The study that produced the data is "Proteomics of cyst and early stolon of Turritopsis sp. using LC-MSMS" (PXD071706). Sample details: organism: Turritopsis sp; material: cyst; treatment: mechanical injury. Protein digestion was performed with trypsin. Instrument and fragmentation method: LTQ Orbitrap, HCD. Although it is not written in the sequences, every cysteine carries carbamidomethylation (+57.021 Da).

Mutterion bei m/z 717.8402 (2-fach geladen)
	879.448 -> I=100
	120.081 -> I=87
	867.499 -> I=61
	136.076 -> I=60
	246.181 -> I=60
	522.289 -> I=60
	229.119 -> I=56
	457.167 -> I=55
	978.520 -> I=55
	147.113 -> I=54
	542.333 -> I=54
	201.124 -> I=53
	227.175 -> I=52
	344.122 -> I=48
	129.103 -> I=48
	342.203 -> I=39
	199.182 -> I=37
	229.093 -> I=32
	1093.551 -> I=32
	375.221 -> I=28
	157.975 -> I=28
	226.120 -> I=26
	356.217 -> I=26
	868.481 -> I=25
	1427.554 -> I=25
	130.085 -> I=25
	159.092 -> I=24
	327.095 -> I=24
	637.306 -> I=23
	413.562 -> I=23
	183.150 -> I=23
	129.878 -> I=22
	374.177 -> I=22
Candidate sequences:
1. (ac)-ANNDVDELFEVK, very strong
Elemental formula: C62H95N15O24 | Calculated mass: 1433.6674 Da | Mass error: -1.1 ppm | Explained intensity: 57% | Bonds covered: 7 of 11 | Measured neutral mass: 1433.666 Da | Order not shown by the fragments: A1-N3, D6-L8
Explained peaks:
| m/z | ion |
|---|---|
| 120.08 | imm. F |
| 129.10 | y1-H2O |
| 130.09 | y1-NH3 |
| 147.11 | y1 |
| 201.12 | EV-CO internal |
| 229.09 | NN internal |
| 229.12 | EV internal |
| 246.18 | y2 |
| 344.12 | NND internal |
| 375.22 | y3 |
| 457.17 | b4 |
| 522.29 | y4 |
| 879.45 | y7 |
| 978.52 | y8 |
| 1093.55 | y9 |